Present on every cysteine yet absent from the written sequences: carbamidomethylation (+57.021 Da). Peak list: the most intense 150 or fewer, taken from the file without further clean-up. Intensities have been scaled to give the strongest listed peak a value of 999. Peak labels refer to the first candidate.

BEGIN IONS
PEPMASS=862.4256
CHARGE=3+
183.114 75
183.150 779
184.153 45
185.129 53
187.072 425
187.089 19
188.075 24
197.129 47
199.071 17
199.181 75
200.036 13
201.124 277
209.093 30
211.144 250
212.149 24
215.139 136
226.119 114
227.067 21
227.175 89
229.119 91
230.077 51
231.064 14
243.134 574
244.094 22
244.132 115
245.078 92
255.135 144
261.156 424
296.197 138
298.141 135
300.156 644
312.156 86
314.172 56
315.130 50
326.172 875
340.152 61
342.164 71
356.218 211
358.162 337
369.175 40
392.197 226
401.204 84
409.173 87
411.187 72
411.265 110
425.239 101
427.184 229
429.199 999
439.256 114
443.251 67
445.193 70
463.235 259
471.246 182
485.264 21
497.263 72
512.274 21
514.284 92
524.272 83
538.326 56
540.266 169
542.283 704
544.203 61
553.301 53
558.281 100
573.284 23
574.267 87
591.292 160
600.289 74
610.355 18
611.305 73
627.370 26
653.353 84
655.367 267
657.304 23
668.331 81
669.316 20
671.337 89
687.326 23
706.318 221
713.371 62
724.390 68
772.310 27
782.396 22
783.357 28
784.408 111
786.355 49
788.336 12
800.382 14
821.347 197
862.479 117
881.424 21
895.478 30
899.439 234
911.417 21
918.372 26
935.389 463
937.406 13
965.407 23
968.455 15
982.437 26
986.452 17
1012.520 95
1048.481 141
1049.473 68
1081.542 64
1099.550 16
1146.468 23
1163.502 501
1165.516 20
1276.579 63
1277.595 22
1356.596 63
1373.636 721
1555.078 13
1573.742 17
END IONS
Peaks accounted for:
183.114 → internal IS-H2O
183.150 → internal LP-CO
184.153 → internal LP-CO iso1
185.129 → internal AL
187.072 → b2+
188.075 → b2+ iso1
199.181 → internal II-CO
201.124 → internal IS
211.144 → internal LP
212.149 → internal LP iso1
215.139 → internal LE-CO
227.067 → internal ED-H2O
227.175 → internal II
229.119 → internal DI
230.077 → internal ND
231.064 → internal DD
243.134 → internal LE
244.094 → internal DQ
244.132 → y2-NH3+
245.078 → internal ED
261.156 → y2+
300.156 → b3+
314.172 → internal ALE
315.130 → internal DQA
326.172 → internal PID
340.152 → internal IED-H2O
356.218 → internal LEI
358.162 → internal IED
392.197 → y3+
401.204 → a4+
411.187 → b4-H2O+
429.199 → b4+
439.256 → internal LPID
445.193 → internal EDIS
463.235 → y4+
471.246 → internal IIED
485.264 → internal EIIE
514.284 → a5+
524.272 → b5-H2O+
542.283 → b5+
553.301 → internal PIDIN
574.267 → y5-NH3+
591.292 → y5+
627.370 → a6+
655.367 → b6+
687.326 → y12++
706.318 → y6+
784.408 → b7+
821.347 → y7+
881.424 → b8-H2O+
899.439 → b8+
918.372 → y8-NH3+
935.389 → y8+
1012.520 → b9+
1048.481 → y9+
1081.542 → b10-H2O+
1099.550 → b10+
1146.468 → y10-NH3+
1163.502 → y10+
1276.579 → y11+
1373.636 → y12+
1573.742 → y14+
Peptide call: DALEIIEDISLPIDINDDQAMNK
Conf.: very strong
Formula: C110H181N27O42S
Calculated mass: 2584.2578 Da
Error: -1.1 ppm
Share of listed intensity explained: 80%
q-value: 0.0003
Residues whose order the peaks leave open: D1-A2, N22-K23

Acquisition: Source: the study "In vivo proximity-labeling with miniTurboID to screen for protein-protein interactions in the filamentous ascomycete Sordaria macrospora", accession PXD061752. The sample is from Sordaria macrospora. Sample conditions: material: mycelium, biotin affinity-enriched proteins; medium: Biomalt maize medium. The peptides result from digestion with trypsin. Instrument used: Q Exactive HF. The peak lists were processed by MaxQuant, which moves fragments of known charge to their 1+ m/z.